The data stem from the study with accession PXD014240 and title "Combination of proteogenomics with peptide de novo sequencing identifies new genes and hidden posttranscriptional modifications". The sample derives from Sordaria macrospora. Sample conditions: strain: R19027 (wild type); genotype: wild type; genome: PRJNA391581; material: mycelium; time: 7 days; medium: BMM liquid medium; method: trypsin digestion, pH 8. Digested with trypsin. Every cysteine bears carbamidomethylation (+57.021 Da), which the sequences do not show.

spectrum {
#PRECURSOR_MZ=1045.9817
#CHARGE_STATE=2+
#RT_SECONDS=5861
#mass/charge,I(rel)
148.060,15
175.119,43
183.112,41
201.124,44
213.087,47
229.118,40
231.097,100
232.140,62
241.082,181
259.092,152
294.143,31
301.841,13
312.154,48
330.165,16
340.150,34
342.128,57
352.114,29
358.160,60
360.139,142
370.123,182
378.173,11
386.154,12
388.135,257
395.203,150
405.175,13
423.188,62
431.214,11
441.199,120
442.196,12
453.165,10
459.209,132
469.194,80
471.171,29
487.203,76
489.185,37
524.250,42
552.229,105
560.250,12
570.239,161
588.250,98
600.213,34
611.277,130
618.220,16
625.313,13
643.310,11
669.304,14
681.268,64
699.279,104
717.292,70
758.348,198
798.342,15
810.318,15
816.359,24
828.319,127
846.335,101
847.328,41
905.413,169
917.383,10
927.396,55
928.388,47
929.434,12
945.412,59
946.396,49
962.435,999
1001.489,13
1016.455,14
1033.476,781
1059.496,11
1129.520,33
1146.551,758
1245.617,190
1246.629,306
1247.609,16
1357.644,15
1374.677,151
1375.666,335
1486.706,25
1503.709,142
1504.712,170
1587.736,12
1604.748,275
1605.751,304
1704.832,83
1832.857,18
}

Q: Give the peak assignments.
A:
962.435,y8
1033.476,y9
1146.551,y10
1605.751,y14 iso1
1604.748,y14
388.135,b3
758.348,y6
1245.617,y11
370.123,b3-H2O
241.082,b2-H2O
1504.712,y13 iso1
905.413,y7
570.239,b5-H2O
259.092,b2
1374.677,y12
395.203,y3
360.139,a3
1503.709,y13
459.209,a4
611.277,y5
828.319,b7-H2O
699.279,b6-H2O
846.335,b7
231.097,a2
588.250,b5
469.194,b4-H2O
487.203,b4
717.292,b6
232.140,y2
358.160,int. EEV
945.412,b8
927.396,b8-H2O
312.154,int. EVT-H2O
201.124,int. VT
175.119,y1
524.250,y4
183.112,int. VT-H2O
229.118,int. EV
340.150,int. EEV-H2O
1129.520,b10
1832.857,y16
330.165,int. EVT
1357.644,y12-NH3
1016.455,y9-NH3
1587.736,y14-NH3
378.173,y3-NH3

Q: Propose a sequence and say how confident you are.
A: EEEVTEEVLAGFFSEYGR [confident]